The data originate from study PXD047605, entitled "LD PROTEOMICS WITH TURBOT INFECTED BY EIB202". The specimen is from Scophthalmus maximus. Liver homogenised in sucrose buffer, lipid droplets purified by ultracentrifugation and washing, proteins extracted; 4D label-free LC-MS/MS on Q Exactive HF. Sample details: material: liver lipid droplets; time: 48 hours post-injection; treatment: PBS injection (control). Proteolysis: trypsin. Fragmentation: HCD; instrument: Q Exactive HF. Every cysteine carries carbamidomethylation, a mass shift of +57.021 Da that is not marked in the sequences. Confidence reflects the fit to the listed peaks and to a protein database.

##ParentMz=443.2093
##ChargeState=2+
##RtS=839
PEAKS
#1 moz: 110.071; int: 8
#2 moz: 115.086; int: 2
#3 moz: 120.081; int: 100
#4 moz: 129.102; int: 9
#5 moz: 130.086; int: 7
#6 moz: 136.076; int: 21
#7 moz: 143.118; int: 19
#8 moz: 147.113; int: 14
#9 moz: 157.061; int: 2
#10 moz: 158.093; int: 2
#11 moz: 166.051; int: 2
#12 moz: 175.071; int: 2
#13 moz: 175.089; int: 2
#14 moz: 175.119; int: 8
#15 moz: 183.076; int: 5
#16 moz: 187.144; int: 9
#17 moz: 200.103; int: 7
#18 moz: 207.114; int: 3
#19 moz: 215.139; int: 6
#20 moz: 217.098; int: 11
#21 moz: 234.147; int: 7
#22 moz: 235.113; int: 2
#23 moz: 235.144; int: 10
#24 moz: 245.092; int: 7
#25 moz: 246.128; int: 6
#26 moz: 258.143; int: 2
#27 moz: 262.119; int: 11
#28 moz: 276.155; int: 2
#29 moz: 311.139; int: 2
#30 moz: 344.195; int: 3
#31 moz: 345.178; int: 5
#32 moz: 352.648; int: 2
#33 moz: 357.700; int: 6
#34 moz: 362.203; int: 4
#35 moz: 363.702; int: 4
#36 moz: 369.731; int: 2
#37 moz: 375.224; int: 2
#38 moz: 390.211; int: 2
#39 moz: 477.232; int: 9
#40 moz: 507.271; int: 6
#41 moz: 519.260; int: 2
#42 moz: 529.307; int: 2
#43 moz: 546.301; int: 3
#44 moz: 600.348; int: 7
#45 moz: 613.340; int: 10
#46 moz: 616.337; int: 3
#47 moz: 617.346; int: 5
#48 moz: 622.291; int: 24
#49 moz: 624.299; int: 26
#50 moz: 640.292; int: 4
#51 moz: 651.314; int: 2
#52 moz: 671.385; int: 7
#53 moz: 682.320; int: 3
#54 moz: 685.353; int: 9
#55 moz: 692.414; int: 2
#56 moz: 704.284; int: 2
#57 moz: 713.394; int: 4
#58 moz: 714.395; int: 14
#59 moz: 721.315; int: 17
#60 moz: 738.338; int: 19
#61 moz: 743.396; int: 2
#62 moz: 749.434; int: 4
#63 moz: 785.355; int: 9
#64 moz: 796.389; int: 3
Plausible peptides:
  FNFDQSK 99%
Formula: C40H56N10O13 | Bond coverage: 6 of 6 | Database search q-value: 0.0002 | Neutral mass: 884.404 Da | Residues whose order the peaks leave open: none
Annotation:
- imm. F, 120.081
- y(5), 624.299
- y(6), 738.338
- y(6)-NH3, 721.315
- y(1), 147.113
- b(2), 262.119
- y(1)-H2O, 129.102
- y(4), 477.232
- y(1)-NH3, 130.086
- y(2), 234.147
- b(2)-NH3, 245.092
- y(3)-NH3, 345.178
- y(3), 362.203
- y(3)-H2O, 344.195